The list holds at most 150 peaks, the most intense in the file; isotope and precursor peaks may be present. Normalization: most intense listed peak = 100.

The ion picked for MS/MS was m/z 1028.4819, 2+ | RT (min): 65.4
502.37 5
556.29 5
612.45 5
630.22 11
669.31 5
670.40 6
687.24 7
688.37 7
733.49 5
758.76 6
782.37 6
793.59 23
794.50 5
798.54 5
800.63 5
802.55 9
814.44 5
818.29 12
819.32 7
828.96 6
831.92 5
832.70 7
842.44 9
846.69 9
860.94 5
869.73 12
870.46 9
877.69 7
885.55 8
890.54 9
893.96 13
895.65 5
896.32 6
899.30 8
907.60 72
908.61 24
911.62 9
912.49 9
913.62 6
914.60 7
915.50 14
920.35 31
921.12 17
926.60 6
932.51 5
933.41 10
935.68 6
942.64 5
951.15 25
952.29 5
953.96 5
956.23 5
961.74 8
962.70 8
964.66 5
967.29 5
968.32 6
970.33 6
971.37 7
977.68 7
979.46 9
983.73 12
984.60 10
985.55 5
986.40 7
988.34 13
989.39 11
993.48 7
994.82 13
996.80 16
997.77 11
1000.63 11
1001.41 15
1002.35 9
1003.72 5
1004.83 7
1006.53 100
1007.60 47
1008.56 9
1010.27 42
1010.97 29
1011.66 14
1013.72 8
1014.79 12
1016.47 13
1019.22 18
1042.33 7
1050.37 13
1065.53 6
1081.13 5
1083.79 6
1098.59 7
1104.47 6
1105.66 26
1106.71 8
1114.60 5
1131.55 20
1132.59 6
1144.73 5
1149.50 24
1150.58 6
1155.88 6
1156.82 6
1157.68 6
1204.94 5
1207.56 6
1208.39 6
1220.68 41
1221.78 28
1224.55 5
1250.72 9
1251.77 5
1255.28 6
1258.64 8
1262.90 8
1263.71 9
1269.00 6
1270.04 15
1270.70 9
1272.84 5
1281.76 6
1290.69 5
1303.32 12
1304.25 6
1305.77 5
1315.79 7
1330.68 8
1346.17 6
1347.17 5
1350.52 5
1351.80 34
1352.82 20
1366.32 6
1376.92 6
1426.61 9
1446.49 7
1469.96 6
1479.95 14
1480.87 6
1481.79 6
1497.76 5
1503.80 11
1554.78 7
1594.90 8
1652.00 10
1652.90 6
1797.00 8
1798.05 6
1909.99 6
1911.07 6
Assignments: 502.37 is y4 | 630.22 is y5 | 793.59 is y6 | 907.60 is y7 | 1006.53 is y8 | 1105.66 is y9 | 1220.68 is y10 | 1351.80 is y11 | 1479.95 is y12 | 1594.90 is y13 | 1652.00 is y14 | 920.35 is y16++ | 1050.37 is b10 | 1149.50 is b11 | 1263.71 is b12 | 1426.61 is b13 | 1554.78 is b14 | 1909.99 is b17 | 612.45 is y5-H2O | 890.54 is y7-NH3 | 687.24 is b7-H2O | 818.29 is b8-H2O | 933.41 is b9-H2O | 1131.55 is b11-H2O | 794.50 is y6 M+1 | 908.61 is y7 M+1 | 1007.60 is y8 M+1 | 1106.71 is y9 M+1 | 1150.58 is b11 M+1 | 1221.78 is y10 M+1 | 1352.82 is y11 M+1 | 1480.87 is y12 M+1 | 1652.90 is y14 M+1 | 1911.07 is b17 M+1
Interpretation: SETSGDQMDVVNYQELLK
P(correct): 0.99
Elemental formula: C86H138N22O34S | Monoisotopic mass: 2054.9467 Da | Explained intensity: 41% | Bond coverage: 13 of 17 | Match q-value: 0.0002 | Order not fixed by the main ion series: S1-E2, T3-S4, E15-L17

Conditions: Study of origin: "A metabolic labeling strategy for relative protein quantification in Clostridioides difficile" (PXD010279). The analysed material came from Clostridioides difficile 630. The sample: strain: 630Δerm; material: cells; extract: cytosolic protein fraction; medium: brain heart infusion (BHI) complex medium; time: late exponential phase; internal standard: 15N-labelled cells grown on 15N-CDCM. The sample was digested using trypsin. Setup: LTQ Orbitrap Velos, CID. MS2 resolution: low (0.5 m/z tolerance).